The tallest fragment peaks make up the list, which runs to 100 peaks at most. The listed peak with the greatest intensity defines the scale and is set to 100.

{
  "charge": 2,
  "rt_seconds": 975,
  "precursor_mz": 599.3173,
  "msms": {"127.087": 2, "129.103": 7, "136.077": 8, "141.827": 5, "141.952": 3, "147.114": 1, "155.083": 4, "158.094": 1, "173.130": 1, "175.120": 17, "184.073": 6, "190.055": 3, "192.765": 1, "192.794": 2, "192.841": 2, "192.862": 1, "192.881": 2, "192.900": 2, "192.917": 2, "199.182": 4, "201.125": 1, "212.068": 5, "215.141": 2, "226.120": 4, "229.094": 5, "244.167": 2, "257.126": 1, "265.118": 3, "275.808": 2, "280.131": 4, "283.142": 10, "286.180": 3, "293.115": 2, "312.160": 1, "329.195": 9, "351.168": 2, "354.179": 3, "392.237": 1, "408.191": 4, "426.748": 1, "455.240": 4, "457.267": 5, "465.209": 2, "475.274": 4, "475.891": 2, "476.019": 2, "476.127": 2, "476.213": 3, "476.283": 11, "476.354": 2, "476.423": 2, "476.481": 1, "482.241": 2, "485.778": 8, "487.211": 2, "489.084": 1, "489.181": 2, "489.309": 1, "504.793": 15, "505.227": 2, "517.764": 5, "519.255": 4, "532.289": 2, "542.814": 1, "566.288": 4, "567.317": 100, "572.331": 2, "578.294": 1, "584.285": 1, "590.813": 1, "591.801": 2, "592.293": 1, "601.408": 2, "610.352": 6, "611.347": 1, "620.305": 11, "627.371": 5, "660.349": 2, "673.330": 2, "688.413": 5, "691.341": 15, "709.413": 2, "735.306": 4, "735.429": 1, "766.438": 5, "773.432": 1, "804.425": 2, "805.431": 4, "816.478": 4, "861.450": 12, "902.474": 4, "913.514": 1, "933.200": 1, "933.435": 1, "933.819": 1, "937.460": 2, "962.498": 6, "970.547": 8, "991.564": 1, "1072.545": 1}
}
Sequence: (+42.01)-M(+15.99)GPAGVAARPGR
Probability: 99%
Elemental formula: C49H84N18O15S | Precursor mass error: +9.7 ppm | Matched intensity: 42% | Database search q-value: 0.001 | Protein match: Structure-specific endonuclease subunit SLX1 (SLX1A, Q9BQ83) | Location: 1-12 | Organism: Homo sapiens | Observed mass: 1196.620 Da | Residues whose order the peaks leave open: P3-A4, G5-V6, A7-R9, P10-G11
Fragment matches:
567.317,parent-CH4SO(2+)
175.120,y1
504.793,y11(2+)
476.283,y10(2+)
329.195,y3
610.352,y6-NH3
627.371,y6
766.438,y8-NH3
280.131,b3-CH4SO
408.191,b5-CH4SO
190.055,b1
351.168,b4-CH4SO
709.413,y7-NH3
392.237,y8(2+)
158.094,y1-NH3
991.564,y11-NH3
578.294,b7-CH4SO

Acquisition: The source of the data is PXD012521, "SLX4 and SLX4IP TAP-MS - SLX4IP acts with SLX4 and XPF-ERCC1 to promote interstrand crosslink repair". The analysed material came from Homo sapiens. Sample details: strain: HEK293T; material: cells; treatment: mitomycin C; dose: 100 ng/ml; time: 24 h; extract: tandem affinity purification (streptavidin and S-protein beads). Digestion of the proteins employed trypsin. The fragmentation method was HCD, and the measurements were made on Q Exactive.